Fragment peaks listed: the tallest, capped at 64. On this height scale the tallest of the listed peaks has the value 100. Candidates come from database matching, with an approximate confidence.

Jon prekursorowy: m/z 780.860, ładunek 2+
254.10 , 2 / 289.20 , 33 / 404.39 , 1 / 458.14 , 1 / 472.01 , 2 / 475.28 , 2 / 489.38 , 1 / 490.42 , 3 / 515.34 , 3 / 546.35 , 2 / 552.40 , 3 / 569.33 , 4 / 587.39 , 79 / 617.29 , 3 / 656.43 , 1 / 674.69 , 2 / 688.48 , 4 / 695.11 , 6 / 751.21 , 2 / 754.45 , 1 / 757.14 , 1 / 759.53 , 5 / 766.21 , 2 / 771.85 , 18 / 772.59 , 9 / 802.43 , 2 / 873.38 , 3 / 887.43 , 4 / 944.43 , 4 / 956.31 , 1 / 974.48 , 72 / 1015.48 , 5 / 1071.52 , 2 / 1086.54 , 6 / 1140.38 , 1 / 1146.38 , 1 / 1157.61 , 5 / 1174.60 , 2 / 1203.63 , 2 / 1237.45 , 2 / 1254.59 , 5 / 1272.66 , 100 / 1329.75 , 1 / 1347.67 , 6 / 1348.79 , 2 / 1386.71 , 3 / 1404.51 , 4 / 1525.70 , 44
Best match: GRGSGGDSGAAAAAADGGR
How sure: 99%
Mods: none
Chemical formula: C58H97N25O26
Share of listed intensity explained: 79%
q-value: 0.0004
Source protein: Major ampullate spidroin 3B variant 1 (MaSp3B1, A0A8X6WL15)
Protein positions: 1172-1190
Species: Trichonephila clavipes
Precursor neutral mass: 1559.705 Da
Residues the ladder does not order: G1-R2, G3-D7, G9-A10
Fragment annotation: 254.10 b3-NH3, 289.20 y3, 475.28 y5, 546.35 y6, 569.33 b7-H2O, 587.39 b7, 617.29 y7, 688.48 y8, 759.53 y9, 771.85 parent-H2O++, 802.43 b10, 873.38 b11, 887.43 y11, 944.43 b12, 974.48 y12, 1015.48 b13, 1071.52 y13-H2O, 1086.54 b14, 1157.61 b15, 1254.59 b16-H2O, 1272.66 b16, 1347.67 y17, 1348.79 y17 isotope, 1386.71 b18

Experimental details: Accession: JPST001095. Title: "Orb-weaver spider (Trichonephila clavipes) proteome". In terms of species, the sample is from Trichonephila clavipes. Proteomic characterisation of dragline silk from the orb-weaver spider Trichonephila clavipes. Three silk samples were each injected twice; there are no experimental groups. Conditions of this sample: material: dragline silk. Proteins were proteolysed with trypsin. Instrument: LTQ Orbitrap. The fragment scans are low resolution (about ±0.5 m/z).